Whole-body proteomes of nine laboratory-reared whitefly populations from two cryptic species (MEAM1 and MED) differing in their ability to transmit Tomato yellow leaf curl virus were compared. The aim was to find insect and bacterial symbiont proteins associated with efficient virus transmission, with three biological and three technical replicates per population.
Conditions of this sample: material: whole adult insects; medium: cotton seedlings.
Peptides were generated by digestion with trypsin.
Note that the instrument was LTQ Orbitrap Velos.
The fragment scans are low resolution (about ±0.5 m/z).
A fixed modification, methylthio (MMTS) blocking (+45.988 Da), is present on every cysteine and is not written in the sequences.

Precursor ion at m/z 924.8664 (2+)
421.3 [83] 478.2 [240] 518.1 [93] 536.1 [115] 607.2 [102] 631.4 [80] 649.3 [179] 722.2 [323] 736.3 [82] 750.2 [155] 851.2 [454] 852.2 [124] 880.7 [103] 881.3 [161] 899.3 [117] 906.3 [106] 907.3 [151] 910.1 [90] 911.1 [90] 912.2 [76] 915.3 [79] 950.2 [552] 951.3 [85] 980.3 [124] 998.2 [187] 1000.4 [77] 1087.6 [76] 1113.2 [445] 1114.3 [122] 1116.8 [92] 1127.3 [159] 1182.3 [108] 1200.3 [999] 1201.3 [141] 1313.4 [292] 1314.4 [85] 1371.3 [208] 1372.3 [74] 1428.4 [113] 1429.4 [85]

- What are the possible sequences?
  DCASLISYVEDEGPCR
Probability correct: 99%
Alternative assignments: nothing close

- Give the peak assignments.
    478.2 y4
  518.1 b5-18
  536.1 b5
  607.2 y5
  631.4 b6-18
  649.3 b6
  722.2 y6
  736.3 b7
  851.2 y7
  852.2 y7 13C
  881.3 b8-18
  899.3 b8
  950.2 y8
  951.3 y8 13C
  980.3 b9-18
  998.2 b9
  1113.2 y9
  1114.3 y9 13C
  1127.3 b10
  1182.3 y10-18
  1200.3 y10
  1201.3 y10 13C
  1313.4 y11
  1314.4 y11 13C
  1371.3 b12
  1372.3 b12 13C
  1428.4 b13
  1429.4 b13 13C